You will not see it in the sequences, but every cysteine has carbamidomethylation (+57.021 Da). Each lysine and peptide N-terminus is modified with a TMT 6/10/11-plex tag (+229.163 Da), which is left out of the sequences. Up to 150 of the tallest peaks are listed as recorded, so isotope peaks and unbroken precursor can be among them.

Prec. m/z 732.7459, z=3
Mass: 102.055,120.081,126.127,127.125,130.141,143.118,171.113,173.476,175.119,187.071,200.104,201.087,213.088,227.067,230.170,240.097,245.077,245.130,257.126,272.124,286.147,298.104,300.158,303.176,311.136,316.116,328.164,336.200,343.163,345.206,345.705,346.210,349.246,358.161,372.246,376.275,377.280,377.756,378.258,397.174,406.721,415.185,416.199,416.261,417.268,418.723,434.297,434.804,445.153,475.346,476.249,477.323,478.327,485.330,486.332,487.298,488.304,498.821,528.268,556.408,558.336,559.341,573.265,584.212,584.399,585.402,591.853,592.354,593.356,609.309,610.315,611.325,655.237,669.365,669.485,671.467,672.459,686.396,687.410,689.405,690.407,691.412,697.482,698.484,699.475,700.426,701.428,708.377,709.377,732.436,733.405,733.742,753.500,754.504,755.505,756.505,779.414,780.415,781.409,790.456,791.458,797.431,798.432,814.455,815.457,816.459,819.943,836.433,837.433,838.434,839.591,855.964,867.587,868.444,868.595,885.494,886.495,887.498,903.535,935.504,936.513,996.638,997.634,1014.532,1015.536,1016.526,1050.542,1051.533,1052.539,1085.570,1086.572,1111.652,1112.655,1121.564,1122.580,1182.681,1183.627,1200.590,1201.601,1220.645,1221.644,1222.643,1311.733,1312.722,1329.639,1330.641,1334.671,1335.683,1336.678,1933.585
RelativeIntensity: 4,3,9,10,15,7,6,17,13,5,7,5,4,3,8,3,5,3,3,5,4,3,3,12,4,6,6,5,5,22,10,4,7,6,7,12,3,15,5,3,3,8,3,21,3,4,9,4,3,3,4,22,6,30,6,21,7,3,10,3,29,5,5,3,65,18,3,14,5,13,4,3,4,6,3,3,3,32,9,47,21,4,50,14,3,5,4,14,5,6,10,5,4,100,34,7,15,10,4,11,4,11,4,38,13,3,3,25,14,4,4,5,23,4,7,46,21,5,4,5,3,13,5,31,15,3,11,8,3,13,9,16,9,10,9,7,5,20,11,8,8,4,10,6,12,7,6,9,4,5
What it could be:
* AALVLGLEDAEAQQAALQR (99%)
Precursor error: +2.1 ppm; Intensity explained: 61%; From protein: Uncharacterized protein (CHLRE_12g497350v5, A0A2K3D3G3); Location: 1481-1499; Protein's organism: Chlamydomonas reinhardtii; Order taken from the database: A1-A2
Explained peaks: immonium E = 102.055, reporter ion = 126.127, reporter ion = 127.125, reporter ion = 130.141, int. LG-CO = 143.118, int. LG = 171.113, y1+ = 175.119, int. DA = 187.071, int. AQ = 200.104, int. AE = 201.087, int. ED-H2O = 227.067, cleaved tag = 230.170, int. ED = 245.077, int. QQ = 257.126, int. AEA = 272.124, y2-NH3+ = 286.147, int. EDA-H2O = 298.104, int. GLE = 300.158, y2+ = 303.176, int. EDA = 316.116, int. AQQ = 328.164, int. LED = 358.161, b2+ = 372.246, int. GLED = 415.185, y3+ = 416.261, y3+ isotope = 417.268, b3+ = 485.330, b3+ isotope = 486.332, y4+ = 487.298, y4+ isotope = 488.304, y5+ = 558.336, y5+ isotope = 559.341, b4+ = 584.399, b4+ isotope = 585.402, y6-NH3+ = 669.365, a5+ = 669.485, y6+ = 686.396, b5+ = 697.482, b5+ isotope = 698.484, b6+ = 754.504, b6+ isotope = 755.505, b6+ 2nd isotope = 756.505, y7-NH3+ = 797.431, y7-NH3+ isotope = 798.432, y7+ = 814.455, y7+ isotope = 815.457, y7+ 2nd isotope = 816.459, a7+ = 839.591, b7+ = 867.587, b7+ isotope = 868.595, y8+ = 885.494, y8+ isotope = 886.495, y8+ 2nd isotope = 887.498, b8+ = 996.638, b8+ isotope = 997.634, y9+ = 1014.532, y9+ isotope = 1015.536, y10+ = 1085.570, y10+ isotope = 1086.572, b9+ = 1111.652, b9+ isotope = 1112.655, b10+ = 1182.681, y11+ = 1200.590, y11+ isotope = 1201.601, b11+ = 1311.733, y12+ = 1329.639, y12+ isotope = 1330.641

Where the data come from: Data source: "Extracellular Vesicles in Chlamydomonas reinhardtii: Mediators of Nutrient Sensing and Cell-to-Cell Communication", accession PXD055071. The sample analysed here came from Chlamydomonas reinhardtii. Protease used: trypsin. Acquisition details: instrument Orbitrap Fusion, fragmentation HCD.